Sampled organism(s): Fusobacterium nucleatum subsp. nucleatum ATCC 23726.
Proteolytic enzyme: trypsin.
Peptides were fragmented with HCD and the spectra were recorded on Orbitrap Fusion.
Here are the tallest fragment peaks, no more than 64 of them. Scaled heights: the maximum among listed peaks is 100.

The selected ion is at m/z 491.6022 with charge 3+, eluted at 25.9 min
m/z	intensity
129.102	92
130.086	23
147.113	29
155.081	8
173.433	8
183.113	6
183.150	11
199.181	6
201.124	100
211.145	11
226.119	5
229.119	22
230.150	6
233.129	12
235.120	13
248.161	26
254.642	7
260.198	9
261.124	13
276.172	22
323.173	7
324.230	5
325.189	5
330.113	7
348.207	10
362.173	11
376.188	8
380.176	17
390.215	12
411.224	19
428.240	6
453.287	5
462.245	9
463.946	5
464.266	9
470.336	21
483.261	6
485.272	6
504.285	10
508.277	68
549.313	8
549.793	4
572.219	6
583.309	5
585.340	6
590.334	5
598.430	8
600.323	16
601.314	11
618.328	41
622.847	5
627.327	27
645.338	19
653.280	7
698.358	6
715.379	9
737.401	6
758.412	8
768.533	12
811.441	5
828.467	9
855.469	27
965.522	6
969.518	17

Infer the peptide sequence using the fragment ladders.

The precursor sits at m/z 491.6022 with charge 3+, so the neutral mass is 1471.785 Da.

y series, C-terminal end first, starting from the mass of water plus a proton (19.018):
y1 147.113: +128.095 = K
y2 248.161: +101.048 = T
y3 411.224: +163.063 = Y
y4 508.277: +97.053 = P
y5 645.338: +137.061 = H
y6 758.412: +113.074 = L/I
y7 855.469: +97.057 = P
y8 969.518: +114.049 = N
Last y -> MH+ (whole peptide): 503.27 = residues not identified by this step

Beginning at a proton (1.007), read the b ions from the N-terminus:
b2 229.119: +228.112 = a gap (could be D + L/I, or E + V, or M + P, in either order)
b3 376.188: +147.069 = F
b4 504.285: +128.097 = K
b5 618.328: +114.043 = N
b6 715.379: +97.051 = P
b7 828.467: +113.088 = L/I
b8 965.522: +137.055 = H

That gives {228.112}FKNPLHPYTK; these steps do not settle the rest. Any L could be I.

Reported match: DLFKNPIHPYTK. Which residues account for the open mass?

228.112 = DL (calculated 228.111)
Its calculated mass is 1471.782 Da, and the precursor gives 1471.785.

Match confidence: 99%
What each peak is: 129.102 -> y1-H2O | 130.086 -> y1-NH3 | 147.113 -> y1 | 183.150 -> internal-PI-CO | 201.124 -> a2 | 211.145 -> internal-PI | 229.119 -> b2 | 230.150 -> y2-H2O | 233.129 -> internal-PY-CO | 235.120 -> internal-HP | 248.161 -> y2 | 254.642 -> y4++ | 261.124 -> internal-PY | 276.172 -> internal-FK | 323.173 -> y5++ | 325.189 -> internal-NPI | 362.173 -> internal-PYT | 376.188 -> b3 | 390.215 -> internal-FKN | 411.224 -> y3 | 428.240 -> y7++ | 453.287 -> internal-KNPI | 462.245 -> internal-NPIH | 483.261 -> b8++ | 504.285 -> b4 | 508.277 -> y4 | 549.313 -> y9++ | 590.334 -> a5 | 600.323 -> b5-H2O | 618.328 -> b5 | 622.847 -> y10++ | 627.327 -> y5-H2O | 645.338 -> y5 | 698.358 -> b6-NH3 | 715.379 -> b6 | 758.412 -> y6 | 811.441 -> b7-NH3 | 828.467 -> b7 | 855.469 -> y7 | 965.522 -> b8 | 969.518 -> y8